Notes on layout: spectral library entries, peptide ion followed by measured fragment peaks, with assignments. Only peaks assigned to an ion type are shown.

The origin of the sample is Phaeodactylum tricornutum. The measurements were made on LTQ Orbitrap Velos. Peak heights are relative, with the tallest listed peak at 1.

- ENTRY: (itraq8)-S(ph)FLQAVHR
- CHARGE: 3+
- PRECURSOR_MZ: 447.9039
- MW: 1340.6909
No.,mz,height,label
1,101.07,0.142,Q immonium
2,110.07,0.095,H immonium
3,175.12,0.366,y1
4,241.65,0.047,y4++
5,295.15,0.093,y2-NH3
6,297.16,0.170,y5-NH3++
7,305.67,0.038,y5++
8,312.18,0.209,y2
9,411.25,0.276,y3
10,415.25,0.077,precursor-H3PO4+++
11,465.26,0.038,y4-NH3
12,482.28,0.877,y4
13,521.30,1.000,b2-H3PO4
14,593.32,0.370,y5-NH3
15,610.34,0.691,y5
16,634.38,0.362,b3-H3PO4
17,706.40,0.040,y6-NH3
18,762.44,0.074,b4-H3PO4
$$$$
Assignment confidence: 99%